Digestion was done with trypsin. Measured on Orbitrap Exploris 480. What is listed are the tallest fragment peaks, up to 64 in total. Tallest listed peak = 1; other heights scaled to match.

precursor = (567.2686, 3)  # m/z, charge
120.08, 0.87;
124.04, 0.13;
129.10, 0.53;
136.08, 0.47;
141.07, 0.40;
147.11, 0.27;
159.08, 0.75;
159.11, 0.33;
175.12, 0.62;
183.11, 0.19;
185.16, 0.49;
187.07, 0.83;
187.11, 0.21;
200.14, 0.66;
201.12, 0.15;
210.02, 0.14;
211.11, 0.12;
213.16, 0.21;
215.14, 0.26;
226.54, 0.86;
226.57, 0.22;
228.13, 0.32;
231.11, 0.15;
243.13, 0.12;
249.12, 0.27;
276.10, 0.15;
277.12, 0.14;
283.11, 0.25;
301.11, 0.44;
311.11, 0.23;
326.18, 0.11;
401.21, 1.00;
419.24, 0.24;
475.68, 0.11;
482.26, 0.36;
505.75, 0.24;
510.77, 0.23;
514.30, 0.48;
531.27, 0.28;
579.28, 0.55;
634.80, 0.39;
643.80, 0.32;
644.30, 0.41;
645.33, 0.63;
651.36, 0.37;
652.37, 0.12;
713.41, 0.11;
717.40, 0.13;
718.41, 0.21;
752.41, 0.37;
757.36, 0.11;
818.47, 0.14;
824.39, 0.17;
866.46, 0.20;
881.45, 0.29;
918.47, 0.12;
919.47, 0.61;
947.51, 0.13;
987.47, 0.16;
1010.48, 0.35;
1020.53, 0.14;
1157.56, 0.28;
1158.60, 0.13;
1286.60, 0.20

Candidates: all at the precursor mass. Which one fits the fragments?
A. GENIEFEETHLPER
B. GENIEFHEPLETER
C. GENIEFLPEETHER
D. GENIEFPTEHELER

Choose A, GENIEFEETHLPER. Compare the matched b and y ions: 16 for A, 10 for B, 10 for C and 10 for D.

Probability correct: 0.99
Fragment assignments: 120.08 imm(F); 159.08 a2+; 175.12 y1+; 187.07 b2+; 200.14 int. NI-CO; 215.14 int. IE-CO; 228.13 int. NI; 243.13 int. IE; 249.12 int. EF-CO; 277.12 int. EF; 283.11 b3-H2O+; 301.11 b3+; 326.18 y5++; 401.21 y3+; 505.75 y8++; 514.30 y4+; 579.28 y9++; 634.80 y10-H2O++; 643.80 y10++; 644.30 y10++ M+1; 651.36 y5+; 752.41 y6+; 757.36 y12++; 881.45 y7+; 1010.48 y8+; 1157.56 y9+; 1286.60 y10+